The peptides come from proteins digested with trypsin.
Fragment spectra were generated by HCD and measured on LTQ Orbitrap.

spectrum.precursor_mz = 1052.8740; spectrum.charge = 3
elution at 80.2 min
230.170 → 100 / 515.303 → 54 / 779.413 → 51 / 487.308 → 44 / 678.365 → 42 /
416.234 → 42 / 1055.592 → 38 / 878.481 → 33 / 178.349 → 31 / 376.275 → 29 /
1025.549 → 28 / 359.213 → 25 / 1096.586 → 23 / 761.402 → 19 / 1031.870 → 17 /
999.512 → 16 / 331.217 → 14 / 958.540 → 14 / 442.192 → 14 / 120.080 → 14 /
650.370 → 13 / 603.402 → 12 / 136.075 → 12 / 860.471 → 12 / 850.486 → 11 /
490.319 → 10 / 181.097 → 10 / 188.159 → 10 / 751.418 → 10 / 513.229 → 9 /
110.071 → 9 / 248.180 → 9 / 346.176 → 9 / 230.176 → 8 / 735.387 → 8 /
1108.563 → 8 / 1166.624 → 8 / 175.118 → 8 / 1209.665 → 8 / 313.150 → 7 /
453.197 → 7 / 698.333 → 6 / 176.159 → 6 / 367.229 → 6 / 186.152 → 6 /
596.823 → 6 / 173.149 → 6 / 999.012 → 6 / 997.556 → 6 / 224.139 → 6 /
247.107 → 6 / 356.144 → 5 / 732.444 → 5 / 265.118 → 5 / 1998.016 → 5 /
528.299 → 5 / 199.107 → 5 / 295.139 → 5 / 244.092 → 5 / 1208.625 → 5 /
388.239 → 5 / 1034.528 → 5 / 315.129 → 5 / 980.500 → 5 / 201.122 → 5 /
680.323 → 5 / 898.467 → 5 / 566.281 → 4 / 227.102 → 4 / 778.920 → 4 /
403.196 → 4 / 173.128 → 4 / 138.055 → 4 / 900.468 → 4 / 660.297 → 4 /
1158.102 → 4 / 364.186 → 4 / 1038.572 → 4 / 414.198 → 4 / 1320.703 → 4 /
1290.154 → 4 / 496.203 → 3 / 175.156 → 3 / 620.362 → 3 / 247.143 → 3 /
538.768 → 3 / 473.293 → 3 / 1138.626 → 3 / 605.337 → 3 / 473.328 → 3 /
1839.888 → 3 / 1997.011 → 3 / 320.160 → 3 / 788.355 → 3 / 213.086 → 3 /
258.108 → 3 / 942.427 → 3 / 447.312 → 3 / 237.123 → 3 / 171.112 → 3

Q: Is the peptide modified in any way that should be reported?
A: Yes. What should be reported: a TMT 6/10/11-plex tag on the N-terminus, oxidation on M17 and a TMT 6/10/11-plex tag on K24.

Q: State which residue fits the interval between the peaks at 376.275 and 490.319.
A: With a residue mass of 114.043, asparagine (N) matches the gap of 114.044.

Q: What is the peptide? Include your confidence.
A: [TMT6plex]-EGVYTVFAPTNEAFQAM[Oxidation]PPEELNK[TMT6plex] [90%]

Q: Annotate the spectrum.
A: 376.275 -> y(1) +K[TMT6plex], 490.319 -> y(2) +N, 603.402 -> y(3) +L, 732.444 -> y(4) +E, 958.540 -> y(6) +PE, 1055.592 -> y(7) +P, 528.299 -> y(7)^2, 359.213 -> b(1) +[TMT6plex]-E, 416.234 -> b(2) +G, 515.303 -> b(3) +V, 678.365 -> b(4) +Y, 779.413 -> b(5) +T, 878.481 -> b(6) +V, 1025.549 -> b(7) +F, 1096.586 -> b(8) +A, 473.293 -> y(2)-NH3, 1038.572 -> y(7)-NH3, 1138.626 -> y(8)-CH4SO, 1209.665 -> y(9)-CH4SO, 1997.011 -> y(16)-CH4SO, 761.402 -> b(5)-H2O, 860.471 -> b(6)-H2O, 331.217 -> a(1), 388.239 -> a(2), 487.308 -> a(3), 650.370 -> a(4), 751.418 -> a(5), 850.486 -> a(6), 997.556 -> a(7), 171.112 -> PT-CO internal, 173.128 -> TV-CO internal, 181.097 -> PT-H2O internal, 199.107 -> PT internal, 201.122 -> TV internal, 227.102 -> PE internal, 237.123 -> YT-CO internal, 244.092 -> NE internal, 247.107 -> YT-H2O internal, 247.143 -> VF internal, 265.118 -> YT internal, 295.139 -> PTN-H2O internal, 313.150 -> PTN internal, 315.129 -> NEA internal, 320.160 -> GVY internal, 346.176 -> VYT-H2O internal, 356.144 -> PEE internal, 364.186 -> VYT internal, 442.192 -> PTNE internal, 453.197 -> PPEE internal, 513.229 -> PTNEA internal, 566.281 -> PPEEL internal, 660.297 -> PTNEAF internal, 680.323 -> PPEELN internal, 120.080 -> imm. F, 136.075 -> imm. Y, 230.170 -> intact tag, 1998.016 -> y(16)-CH4SO 13C

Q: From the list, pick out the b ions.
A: b1, b2, b3, b4, b5, b6, b7 and b8.

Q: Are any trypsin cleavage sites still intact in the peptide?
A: No missed sites.

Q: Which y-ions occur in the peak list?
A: y1, y2, y3, y4, y6 and y7.

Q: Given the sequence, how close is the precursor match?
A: The theoretical m/z is 1052.8703, which gives an error of +3.5 ppm.